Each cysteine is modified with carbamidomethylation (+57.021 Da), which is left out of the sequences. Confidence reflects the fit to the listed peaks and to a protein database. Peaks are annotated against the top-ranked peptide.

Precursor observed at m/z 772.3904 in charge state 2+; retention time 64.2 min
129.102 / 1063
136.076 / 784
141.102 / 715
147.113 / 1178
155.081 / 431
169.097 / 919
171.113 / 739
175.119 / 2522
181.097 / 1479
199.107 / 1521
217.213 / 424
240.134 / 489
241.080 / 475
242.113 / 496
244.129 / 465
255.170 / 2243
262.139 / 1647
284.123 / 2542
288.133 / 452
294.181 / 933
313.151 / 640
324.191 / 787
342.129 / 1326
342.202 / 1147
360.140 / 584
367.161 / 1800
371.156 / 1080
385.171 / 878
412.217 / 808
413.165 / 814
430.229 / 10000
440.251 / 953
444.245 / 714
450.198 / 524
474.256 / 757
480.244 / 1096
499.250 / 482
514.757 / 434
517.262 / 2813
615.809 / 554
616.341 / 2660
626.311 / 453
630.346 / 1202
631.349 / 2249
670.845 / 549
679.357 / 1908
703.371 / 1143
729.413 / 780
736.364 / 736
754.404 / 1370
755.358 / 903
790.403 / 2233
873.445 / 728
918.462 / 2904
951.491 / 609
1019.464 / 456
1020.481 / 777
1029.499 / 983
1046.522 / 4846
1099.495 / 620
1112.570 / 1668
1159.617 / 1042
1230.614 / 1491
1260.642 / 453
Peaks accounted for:
175.119,y1
242.113,int. SPG
284.123,b3
367.161,b4-H2O
385.171,b4
440.251,int. PTIQ
480.244,b5-H2O
514.757,y10-H2O++
616.341,y6
626.311,b6
670.845,y13-NH3++
679.357,y13++
703.371,y7
736.364,b7-H2O
790.403,y8
918.462,y9
1029.499,y10-NH3
1046.522,y10
1159.617,y11
1260.642,y12
Hits:
1) DAPTIQQSSPGSSLR	firm
PTMs: none
Chemical formula: C63H106N20O25
Theoretical neutral mass: 1542.7638 Da
Error: +1.6 ppm
Backbone bonds with an ion: 9 of 14
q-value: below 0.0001
Protein: Sialidase-3 (NEU3, Q9UQ49)
Neutral mass: 1542.766 Da
Residues whose order the peaks leave open: D1-A2, P10-L14

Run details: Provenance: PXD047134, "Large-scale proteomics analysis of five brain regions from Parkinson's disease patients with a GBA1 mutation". Organism(s): Homo sapiens. The sample: material: brain tissue; clinical group: idiopathic Parkinson's disease. Digestion protease: trypsin. Instrument: Q Exactive HF; fragmentation: HCD.